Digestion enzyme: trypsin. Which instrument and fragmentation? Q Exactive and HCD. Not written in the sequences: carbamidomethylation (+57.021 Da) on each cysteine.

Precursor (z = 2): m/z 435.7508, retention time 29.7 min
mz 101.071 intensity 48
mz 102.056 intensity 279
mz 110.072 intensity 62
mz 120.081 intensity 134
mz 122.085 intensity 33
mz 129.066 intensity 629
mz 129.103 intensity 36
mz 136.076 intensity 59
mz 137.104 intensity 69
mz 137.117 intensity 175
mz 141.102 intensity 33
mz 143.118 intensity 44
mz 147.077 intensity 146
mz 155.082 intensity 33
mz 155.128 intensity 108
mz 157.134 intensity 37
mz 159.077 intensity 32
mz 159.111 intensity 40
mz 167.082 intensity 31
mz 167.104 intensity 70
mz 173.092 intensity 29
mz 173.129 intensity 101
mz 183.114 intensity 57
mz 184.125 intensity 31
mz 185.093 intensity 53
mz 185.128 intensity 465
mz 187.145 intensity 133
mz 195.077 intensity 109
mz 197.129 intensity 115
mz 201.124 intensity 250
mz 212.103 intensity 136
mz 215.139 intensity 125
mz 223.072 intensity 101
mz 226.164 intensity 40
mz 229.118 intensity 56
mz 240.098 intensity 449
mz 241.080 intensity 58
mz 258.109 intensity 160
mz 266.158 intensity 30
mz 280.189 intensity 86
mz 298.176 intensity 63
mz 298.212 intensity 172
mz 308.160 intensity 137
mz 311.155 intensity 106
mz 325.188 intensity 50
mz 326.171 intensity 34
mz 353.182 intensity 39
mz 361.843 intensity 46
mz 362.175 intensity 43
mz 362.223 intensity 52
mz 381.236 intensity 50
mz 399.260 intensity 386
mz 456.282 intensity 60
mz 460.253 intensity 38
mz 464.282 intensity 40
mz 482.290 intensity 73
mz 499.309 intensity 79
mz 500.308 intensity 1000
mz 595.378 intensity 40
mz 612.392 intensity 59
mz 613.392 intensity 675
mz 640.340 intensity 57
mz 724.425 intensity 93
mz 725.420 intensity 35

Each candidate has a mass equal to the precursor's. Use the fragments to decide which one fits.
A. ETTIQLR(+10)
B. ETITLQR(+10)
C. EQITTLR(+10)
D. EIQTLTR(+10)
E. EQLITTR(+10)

Final answer: C, EQITTLR(+10).

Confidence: firm, 99%
Peak annotations:
ion	m/z
y4+	500.308
y5+	613.392
y1+	185.128
b2-H2O+	240.098
y3+	399.260
a1+	102.056
y2+	298.212
b2+	258.109
int(IT-CO)	187.145
int(IT)	215.139
int(IT-H2O)	197.129
y6-NH3+	724.425
b2-NH3+	241.080
y6-H2O++	362.223
Imm-Q	101.071
y5-H2O+	595.378
b3-H2O+	353.182